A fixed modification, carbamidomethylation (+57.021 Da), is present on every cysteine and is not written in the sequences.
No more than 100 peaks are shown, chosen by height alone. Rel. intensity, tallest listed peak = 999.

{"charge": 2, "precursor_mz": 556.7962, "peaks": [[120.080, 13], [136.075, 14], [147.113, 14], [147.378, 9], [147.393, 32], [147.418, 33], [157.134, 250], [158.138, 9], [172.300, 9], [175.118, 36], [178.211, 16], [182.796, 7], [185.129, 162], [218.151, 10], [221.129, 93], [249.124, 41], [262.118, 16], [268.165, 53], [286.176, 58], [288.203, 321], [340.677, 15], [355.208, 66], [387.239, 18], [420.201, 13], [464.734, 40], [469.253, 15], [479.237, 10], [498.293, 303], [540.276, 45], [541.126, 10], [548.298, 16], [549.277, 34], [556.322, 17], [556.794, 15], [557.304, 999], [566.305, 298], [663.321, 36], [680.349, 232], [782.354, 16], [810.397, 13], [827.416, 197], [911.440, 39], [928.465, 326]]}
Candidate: ALTFNPNHAK
Confidence: 99%
Modifications: none; Matched intensity: 52%; Bond coverage: 8 of 9; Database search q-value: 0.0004; Protein match: Tetratricopeptide repeat protein 4-like (LOC113494185, A0A7E5VIU9); Protein positions: 157-166; Measured neutral mass: 1111.578 Da; Residues the ladder does not order: A1-L2
Peak identities: {"147.11": "y1", "218.15": "y2", "355.21": "y3", "469.25": "y4", "566.31": "y5", "680.35": "y6", "340.68": "y6^2", "827.42": "y7", "928.47": "y8", "464.73": "y8^2", "185.13": "b2", "286.18": "b3", "549.28": "y5-NH3", "663.32": "y6-NH3", "810.40": "y7-NH3", "911.44": "y8-NH3", "268.17": "b3-H2O", "157.13": "a2", "556.79": "prec^2", "221.13": "internal TF-CO", "249.12": "internal TF", "262.12": "internal FN", "420.20": "internal PNHA", "120.08": "Imm-F", "158.14": "a2 iso1"}

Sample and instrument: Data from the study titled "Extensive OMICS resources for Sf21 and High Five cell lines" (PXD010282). Species in the dataset: Spodoptera frugiperda and Trichoplusia ni. Sample details: strain: High Five; material: cells; extract: tryptic peptides, high pH reversed-phase prefractionated; method: MaxQuant Andromeda peak list, HCD FTMS. The protease used was trypsin. Charge deconvolution was applied to those fragments whose charge was readable.